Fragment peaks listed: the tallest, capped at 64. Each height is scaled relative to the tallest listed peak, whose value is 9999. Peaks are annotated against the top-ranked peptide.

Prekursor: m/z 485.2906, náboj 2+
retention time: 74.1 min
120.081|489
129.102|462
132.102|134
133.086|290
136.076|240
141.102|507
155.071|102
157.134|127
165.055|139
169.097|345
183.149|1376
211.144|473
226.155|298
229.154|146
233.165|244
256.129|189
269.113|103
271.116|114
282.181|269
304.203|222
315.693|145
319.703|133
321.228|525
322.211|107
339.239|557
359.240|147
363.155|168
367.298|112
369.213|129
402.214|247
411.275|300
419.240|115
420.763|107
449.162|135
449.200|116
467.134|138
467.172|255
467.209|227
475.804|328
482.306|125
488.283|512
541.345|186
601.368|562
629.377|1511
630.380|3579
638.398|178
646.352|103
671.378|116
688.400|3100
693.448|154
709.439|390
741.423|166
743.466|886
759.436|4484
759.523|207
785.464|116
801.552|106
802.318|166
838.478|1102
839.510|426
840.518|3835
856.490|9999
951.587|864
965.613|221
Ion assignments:
ion	m/z
y(1)	132.102
y(3)	359.240
y(4)	488.283
y(5)	601.368
y(6)	688.400
y(7)	759.436
y(8)	856.490
b(2)	211.144
b(3)	282.181
b(4)	369.213
b(8)	838.478
y(6)-NH3	671.378
y(7)-H2O	741.423
a(2)	183.149
internal PA-CO	141.102
internal PA	169.097
internal PAS	256.129
Ranking:
1. LPASLERAL, 99%
PTMs: none | Chemical formula: C43H76N12O13 | Bonds covered: 7 of 8 | Protein: fMet-Leu-Phe receptor (FPR1, P21462) | Location: 316-324 | Neutral mass: 968.567 Da | Residues whose order the peaks leave open: R7-A8

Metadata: Species sampled: Homo sapiens. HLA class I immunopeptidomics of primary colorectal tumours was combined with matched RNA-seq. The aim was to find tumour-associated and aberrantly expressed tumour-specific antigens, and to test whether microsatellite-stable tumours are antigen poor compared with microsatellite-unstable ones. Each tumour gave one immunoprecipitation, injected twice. Recorded for this sample: material: primary tumor tissue (colon); clinical group: mucinous adenocarcinoma; extract: HLA class I peptides (W6/32 immunoprecipitation). The peptides were measured without protease digestion. MS used: Orbitrap Ascend.